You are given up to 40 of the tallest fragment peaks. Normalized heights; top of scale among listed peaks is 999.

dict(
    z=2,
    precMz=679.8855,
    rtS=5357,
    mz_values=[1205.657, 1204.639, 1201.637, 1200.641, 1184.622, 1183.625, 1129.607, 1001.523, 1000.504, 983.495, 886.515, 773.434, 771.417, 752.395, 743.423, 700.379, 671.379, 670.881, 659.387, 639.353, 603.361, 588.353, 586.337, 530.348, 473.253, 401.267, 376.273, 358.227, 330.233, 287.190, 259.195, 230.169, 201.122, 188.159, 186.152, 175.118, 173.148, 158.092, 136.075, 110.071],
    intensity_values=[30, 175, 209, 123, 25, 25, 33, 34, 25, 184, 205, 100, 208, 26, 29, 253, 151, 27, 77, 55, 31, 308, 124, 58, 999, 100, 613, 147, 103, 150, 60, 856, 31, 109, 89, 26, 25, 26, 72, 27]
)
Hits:
1. (tmt)-GADINAPDK(tmt)	almost certain, 99%
Formula: C53[13C]8H101N13[15N]2O19
Precursor mass error: -3.1 ppm
Share of listed intensity explained: 75%
Backbone bonds with an ion: 7 of 8
Precursor neutral mass: 1357.756 Da
Annotation: tag ion = 230.169; a1 = 259.195; b1 = 287.190; a2 = 330.233; b2 = 358.227; y1 = 376.273; b3 = 473.253; b4 = 586.337; y3 = 588.353; y4 = 659.387; precursor-H2O++ = 670.881; b5 = 700.379; a6 = 743.423; b6 = 771.417; y5 = 773.434; y6 = 886.515; b8 = 983.495

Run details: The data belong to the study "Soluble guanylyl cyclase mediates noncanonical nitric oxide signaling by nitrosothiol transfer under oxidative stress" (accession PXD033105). Organisms in this study: Mus musculus and Rattus norvegicus. The peptides come from proteins digested with trypsin. Instrument used: Q Exactive HF.